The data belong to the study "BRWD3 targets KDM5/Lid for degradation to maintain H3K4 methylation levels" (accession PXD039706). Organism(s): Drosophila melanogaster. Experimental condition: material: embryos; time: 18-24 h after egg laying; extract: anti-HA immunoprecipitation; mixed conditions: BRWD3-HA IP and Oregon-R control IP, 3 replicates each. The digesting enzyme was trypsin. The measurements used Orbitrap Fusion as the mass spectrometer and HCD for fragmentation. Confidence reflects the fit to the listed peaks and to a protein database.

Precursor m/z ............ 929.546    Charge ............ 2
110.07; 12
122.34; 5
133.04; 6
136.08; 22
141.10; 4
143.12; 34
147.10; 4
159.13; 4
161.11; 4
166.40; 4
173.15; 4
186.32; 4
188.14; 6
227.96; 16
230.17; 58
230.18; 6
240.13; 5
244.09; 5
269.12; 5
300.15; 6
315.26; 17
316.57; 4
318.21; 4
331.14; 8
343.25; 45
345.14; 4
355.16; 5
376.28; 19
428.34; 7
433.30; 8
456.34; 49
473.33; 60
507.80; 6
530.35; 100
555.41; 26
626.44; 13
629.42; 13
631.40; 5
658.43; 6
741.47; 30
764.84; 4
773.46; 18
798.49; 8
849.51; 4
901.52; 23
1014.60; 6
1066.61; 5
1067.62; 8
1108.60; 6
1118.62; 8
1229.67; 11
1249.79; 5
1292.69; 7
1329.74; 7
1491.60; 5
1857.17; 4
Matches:
1. (tmt)-LIVADGPNGYVPGK(tmt) [high, 99%]
Modifications: a TMT 6/10/11-plex tag on the N-terminus and a TMT 6/10/11-plex tag on K14; Elemental formula: C80[13C]8H142N18[15N]2O23; Calculated monoisotopic mass: 1857.0766 Da; Bonds covered: 12 of 13; Protein: Spondin-1 (fat-spondin, Q7KN04); Location: 46-59; Protein's organism: Drosophila melanogaster; Measured neutral mass: 1857.077 Da
Peak assignments:
110.07; 12 <unknown>
122.34; 5 <unknown>
133.04; 6 <unknown>
136.08; 22 <Y immonium>
141.10; 4 <unknown>
143.12; 34 <unknown>
147.10; 4 <unknown>
159.13; 4 <unknown>
161.11; 4 <unknown>
166.40; 4 <unknown>
173.15; 4 <unknown>
186.32; 4 <unknown>
188.14; 6 <unknown>
227.96; 16 <unknown>
230.17; 58 <intact tag>
230.18; 6 <unknown>
240.13; 5 <unknown>
244.09; 5 <internal-ADG>
269.12; 5 <internal-GPN>
300.15; 6 <unknown>
315.26; 17 <a1>
316.57; 4 <unknown>
318.21; 4 <unknown>
331.14; 8 <unknown>
343.25; 45 <b1>
345.14; 4 <unknown>
355.16; 5 <unknown>
376.28; 19 <y1>
428.34; 7 <a2>
433.30; 8 <y2>
456.34; 49 <b2>
473.33; 60 <unknown>
507.80; 6 <unknown>
530.35; 100 <y3>
555.41; 26 <b3>
626.44; 13 <b4>
629.42; 13 <y4>
631.40; 5 <unknown>
658.43; 6 <unknown>
741.47; 30 <b5>
764.84; 4 <unknown>
773.46; 18 <unknown>
798.49; 8 <b6>
849.51; 4 <y6>
901.52; 23 <unknown>
1014.60; 6 <unknown>
1066.61; 5 <b9>
1067.62; 8 <unknown>
1108.60; 6 <unknown>
1118.62; 8 <unknown>
1229.67; 11 <b10>
1249.79; 5 <unknown>
1292.69; 7 <unknown>
1329.74; 7 <unknown>
1491.60; 5 <unknown>
1857.17; 4 <unknown>